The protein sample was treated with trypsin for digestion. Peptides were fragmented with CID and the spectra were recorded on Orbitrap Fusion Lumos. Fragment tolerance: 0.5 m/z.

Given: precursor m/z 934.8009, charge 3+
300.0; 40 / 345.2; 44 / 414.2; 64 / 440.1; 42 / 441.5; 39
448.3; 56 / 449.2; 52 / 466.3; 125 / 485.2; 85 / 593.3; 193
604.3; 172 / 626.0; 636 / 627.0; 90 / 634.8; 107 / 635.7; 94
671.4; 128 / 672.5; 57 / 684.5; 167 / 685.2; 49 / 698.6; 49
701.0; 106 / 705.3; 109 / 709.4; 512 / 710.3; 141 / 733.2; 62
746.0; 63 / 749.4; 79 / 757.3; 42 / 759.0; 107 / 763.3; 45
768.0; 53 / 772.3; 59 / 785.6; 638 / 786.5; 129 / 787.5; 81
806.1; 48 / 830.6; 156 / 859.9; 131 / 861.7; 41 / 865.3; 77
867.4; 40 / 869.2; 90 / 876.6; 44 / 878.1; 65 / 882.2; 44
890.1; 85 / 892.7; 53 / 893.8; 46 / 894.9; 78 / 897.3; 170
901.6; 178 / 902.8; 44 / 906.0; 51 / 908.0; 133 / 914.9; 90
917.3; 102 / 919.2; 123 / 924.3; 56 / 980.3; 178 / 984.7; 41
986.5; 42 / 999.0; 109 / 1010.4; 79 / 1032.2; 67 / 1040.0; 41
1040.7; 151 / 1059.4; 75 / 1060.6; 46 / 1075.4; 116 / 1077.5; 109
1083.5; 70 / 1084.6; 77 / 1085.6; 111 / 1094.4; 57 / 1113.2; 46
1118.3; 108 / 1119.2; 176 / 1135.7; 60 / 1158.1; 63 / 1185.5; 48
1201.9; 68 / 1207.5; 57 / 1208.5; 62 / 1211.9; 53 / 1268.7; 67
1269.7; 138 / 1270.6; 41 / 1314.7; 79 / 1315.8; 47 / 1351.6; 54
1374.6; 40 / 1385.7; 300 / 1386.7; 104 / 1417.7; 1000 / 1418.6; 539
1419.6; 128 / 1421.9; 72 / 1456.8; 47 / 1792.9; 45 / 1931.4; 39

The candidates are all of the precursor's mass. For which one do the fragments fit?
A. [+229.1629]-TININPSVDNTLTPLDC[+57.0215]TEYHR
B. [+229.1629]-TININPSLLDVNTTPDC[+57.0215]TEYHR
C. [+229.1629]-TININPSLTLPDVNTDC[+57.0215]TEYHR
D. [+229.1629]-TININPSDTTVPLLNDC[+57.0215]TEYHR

The answer is D.

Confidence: very strong, 99%
Peak assignments:
1417.7,y11+
785.6,b5+
1418.6,y11+ 13C
709.4,y11++
1385.7,b11+
593.3,b9++
980.3,y7+
604.3,y4+
684.5,b11-H2O++
1040.7,b17-H2O++
1269.7,b10-NH3+
859.9,y14++
786.5,b5+ 13C
671.4,b4+
705.3,y5+
759.0,y12++
1386.7,b11+ 13C
917.3,y15++
485.2,b7++
1314.7,b21++
865.3,y6+
1084.6,b8+
1268.7,b10-H2O+
1094.4,y8+
1207.5,y9+
672.5,b4+ 13C
1185.5,b9+
1270.6,b10-NH3+ 13C